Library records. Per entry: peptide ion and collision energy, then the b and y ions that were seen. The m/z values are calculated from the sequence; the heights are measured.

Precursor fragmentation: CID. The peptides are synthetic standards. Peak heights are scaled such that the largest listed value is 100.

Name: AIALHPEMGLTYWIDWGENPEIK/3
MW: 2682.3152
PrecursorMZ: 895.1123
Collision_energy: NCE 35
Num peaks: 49
256.166 1 b3
260.197 2 y2
302.184 1 b6^2+
365.193 1 y6^2+
369.250 2 b4
389.239 2 y3
432.226 1 b8^2+
460.737 1 b9^2+
486.292 44 y4
506.309 3 b5
517.279 1 b10^2+
544.256 1 y9^2+
567.802 4 b11^2+
600.335 22 y5
603.361 2 b6
649.334 4 b12^2+
693.838 9 y11^2+
729.378 24 y6
732.404 6 b7
742.374 34 b13^2+
775.370 3 y12^2+
786.399 40 y7
798.916 13 b14^2+
825.894 4 y13^2+
856.429 30 b15^2+
863.444 17 b8
882.436 3 y14^2+
910.946 1 y15^2+
920.466 3 b9
972.479 51 y8
976.467 2 y16^2+
977.980 23 b17^2+
1033.550 7 b10
1042.501 33 b18^2+
1087.505 39 y9
1089.514 13 y18^2+
1099.522 100 b19^2+
1134.598 6 b11
1200.589 15 y10
1214.586 4 y20^2+
1250.104 7 y21^2+
1297.661 10 b12
1386.669 3 y11
1483.740 4 b13
1549.732 1 y12
1596.824 2 b14
1711.851 2 b15
1897.931 1 b16
1954.952 1 b17

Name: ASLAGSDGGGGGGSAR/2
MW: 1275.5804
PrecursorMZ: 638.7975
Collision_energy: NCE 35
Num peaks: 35
246.156 3 y2
272.160 13 b3
309.651 1 y8^2+
333.188 4 y3
338.162 1 y9^2+
343.198 19 b4
390.210 6 y4
395.676 1 y10^2+
400.219 6 b5
439.192 3 y11^2+
447.231 9 y5
467.702 6 y12^2+
487.251 6 b6
503.221 36 y13^2+
504.252 16 y6
559.763 54 y14^2+
561.274 19 y7
602.278 16 b7
603.279 13 y15^2+
618.295 24 y8
659.299 3 b8
675.317 47 y9
716.321 4 b9
773.342 5 b10
790.344 52 y10
830.364 3 b11
877.376 39 y11
887.385 2 b12
934.397 100 y12
944.407 2 b13
1005.434 28 y13
1031.439 2 b14
1102.476 3 b15
1118.518 1 y14
1205.551 1 y15

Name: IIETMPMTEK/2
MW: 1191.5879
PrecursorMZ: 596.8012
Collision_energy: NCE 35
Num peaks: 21
227.175 20 b2
276.155 1 y2
303.152 1 y5^2+
356.218 7 b3
368.672 1 y6^2+
377.203 3 y3
419.196 1 y7^2+
457.266 8 b4
483.717 4 y8^2+
508.244 2 y4
540.259 4 y9^2+
588.306 28 b5
605.296 53 y5
685.359 1 b6
736.337 15 y6
816.399 1 b7
837.384 33 y7
917.447 1 b8
966.427 100 y8
1046.490 1 b9
1079.511 3 y9

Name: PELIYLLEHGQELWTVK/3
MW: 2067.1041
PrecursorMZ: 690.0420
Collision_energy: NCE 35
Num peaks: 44
227.103 11 b2
246.181 1 y2
267.158 1 y4^2+
323.700 1 y5^2+
340.187 12 b3
347.229 3 y3
388.221 1 y6^2+
452.250 1 y7^2+
453.271 6 b4
480.761 2 y8^2+
533.308 3 y4
549.291 13 y9^2+
554.805 7 b9^2+
583.316 8 b10^2+
613.812 4 y10^2+
616.334 6 b5
646.392 5 y5
647.346 8 b11^2+
670.354 12 y11^2+
711.867 5 b12^2+
726.896 8 y12^2+
729.418 7 b6
768.409 4 b13^2+
775.435 3 y6
808.428 43 y13^2+
842.502 4 b7
861.448 2 b14^2+
864.970 37 y14^2+
903.493 4 y7
921.512 100 y15^2+
960.515 13 y8
961.507 4 b16^2+
971.545 3 b8
986.033 27 y16^2+
1097.574 7 y9
1108.604 1 b9
1165.625 2 b10
1226.616 2 y10
1293.684 1 b11
1339.700 1 y11
1422.726 1 b12
1452.785 1 y12
1535.810 1 b13
1728.932 1 y14

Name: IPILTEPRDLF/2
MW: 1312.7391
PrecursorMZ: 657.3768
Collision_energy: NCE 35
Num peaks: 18
388.701 1 y6^2+
394.197 1 y3
439.224 2 y7^2+
460.782 1 b8^2+
495.766 1 y8^2+
538.360 5 b5
550.298 2 y4
647.351 53 y5
667.403 16 b6
764.455 1 b7
776.394 32 y6
877.441 100 y7
920.556 1 b8
990.525 78 y8
1035.583 3 b9
1103.609 32 y9
1148.667 3 b10
1200.662 8 y10

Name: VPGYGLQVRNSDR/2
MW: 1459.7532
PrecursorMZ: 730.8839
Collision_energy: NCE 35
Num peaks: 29
254.150 1 b3
290.146 3 y2
377.178 2 y3
417.213 2 b4
437.728 2 y7^2+
474.235 4 b5
491.221 8 y4
494.270 2 y8^2+
522.781 6 y9^2+
586.315 3 b11^2+
587.319 6 b6
604.313 4 y10^2+
632.823 58 y11^2+
643.828 9 b12^2+
647.322 3 y5
681.350 32 y12^2+
715.377 11 b7
746.390 1 y6
814.446 5 b8
874.449 2 y7
970.547 12 b9
987.533 4 y8
1044.554 1 y9
1084.590 3 b10
1171.622 3 b11
1207.618 1 y10
1264.639 1 y11
1286.649 100 b12
1361.692 1 y12

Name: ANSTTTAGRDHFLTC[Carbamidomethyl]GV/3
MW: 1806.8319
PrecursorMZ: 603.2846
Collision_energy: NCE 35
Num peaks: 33
175.108 3 y2
186.087 6 b2
273.119 2 b3
335.138 7 y3
374.167 2 b4
417.202 1 y7^2+
436.186 9 y4
475.215 2 b5
488.228 4 b10^2+
549.270 8 y5
552.766 5 y9^2+
556.758 4 b11^2+
576.262 11 b6
581.277 12 y10^2+
616.796 2 y11^2+
630.292 13 b12^2+
647.299 2 b7
667.320 9 y12^2+
686.834 25 b13^2+
696.339 2 y6
704.321 1 b8
717.843 20 y13^2+
737.358 20 b14^2+
768.367 34 y14^2+
811.883 100 y15^2+
817.373 48 b15^2+
833.397 4 y7
845.884 74 b16^2+
860.422 7 b9
868.905 6 y16^2+
948.424 1 y8
975.449 1 b10
1232.584 1 y11